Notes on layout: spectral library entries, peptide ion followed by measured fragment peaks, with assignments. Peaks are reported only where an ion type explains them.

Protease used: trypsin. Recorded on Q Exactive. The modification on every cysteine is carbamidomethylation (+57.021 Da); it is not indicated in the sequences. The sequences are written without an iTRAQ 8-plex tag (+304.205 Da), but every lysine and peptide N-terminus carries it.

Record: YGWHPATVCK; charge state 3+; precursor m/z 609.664
110.071 100 (Imm-H)
133.043 6 (Imm-C(cam))
136.076 3 (Imm-Y)
159.091 8 (Imm-W)
252.134 9 (internal PAT-H2O)
270.144 9 (internal PAT)
305.209 13 (cleaved tag)
306.177 3 (y2++)
424.719 8 (b4++)
451.313 24 (y1)
468.272 13 (b1)
525.294 21 (b2)
550.287 5 (b7-H2O++)
611.345 17 (y2)
683.377 18 (a3)
710.406 7 (y3)
711.369 17 (b3)
811.455 8 (y4)
820.432 9 (a4)
848.437 11 (b4)
882.494 4 (y5)
979.549 8 (y6)
Est. probability: 99%